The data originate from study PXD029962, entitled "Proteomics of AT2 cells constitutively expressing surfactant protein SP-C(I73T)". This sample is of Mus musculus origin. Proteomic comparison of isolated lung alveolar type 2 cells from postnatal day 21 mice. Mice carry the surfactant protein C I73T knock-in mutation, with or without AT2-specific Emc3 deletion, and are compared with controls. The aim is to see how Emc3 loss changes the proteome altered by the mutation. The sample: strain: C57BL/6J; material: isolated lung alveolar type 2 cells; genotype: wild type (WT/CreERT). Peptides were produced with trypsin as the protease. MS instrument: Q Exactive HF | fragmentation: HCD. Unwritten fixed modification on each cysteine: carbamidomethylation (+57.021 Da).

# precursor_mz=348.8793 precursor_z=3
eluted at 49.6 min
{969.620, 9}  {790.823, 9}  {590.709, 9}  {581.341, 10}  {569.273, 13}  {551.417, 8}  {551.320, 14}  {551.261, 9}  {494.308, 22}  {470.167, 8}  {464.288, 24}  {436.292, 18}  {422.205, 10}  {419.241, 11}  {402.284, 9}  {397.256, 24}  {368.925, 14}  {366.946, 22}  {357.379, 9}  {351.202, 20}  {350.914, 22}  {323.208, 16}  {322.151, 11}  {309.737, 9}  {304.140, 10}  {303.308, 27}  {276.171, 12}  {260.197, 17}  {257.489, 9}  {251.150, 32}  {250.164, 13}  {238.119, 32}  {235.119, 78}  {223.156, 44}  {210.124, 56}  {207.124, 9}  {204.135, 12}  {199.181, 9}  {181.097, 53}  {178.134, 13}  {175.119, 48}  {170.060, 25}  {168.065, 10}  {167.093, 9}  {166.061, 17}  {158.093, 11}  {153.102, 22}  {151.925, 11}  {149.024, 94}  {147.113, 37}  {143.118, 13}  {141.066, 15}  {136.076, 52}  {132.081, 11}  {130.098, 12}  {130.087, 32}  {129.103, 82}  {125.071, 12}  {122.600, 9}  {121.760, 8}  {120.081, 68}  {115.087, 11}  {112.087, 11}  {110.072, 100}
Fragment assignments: 147.113 y1 +K; 260.197 y2 +I; 397.256 y3 +H; 494.308 y4 +P; 581.341 y5 +S; 141.066 b2 +GT[Dehydrated]; 238.119 b3 +P; 351.202 b4 +L; 464.288 b5 +I; 551.320 b6 +S; 129.103 y1-H2O; 130.087 y1-NH3; 210.124 a3; 323.208 a4; 436.292 a5; 304.140 internal SPH-H2O; 322.151 internal SPH; 110.072 Imm-H
Ranked matches:
* GT[Dehydrated]PLISPHIK, 80%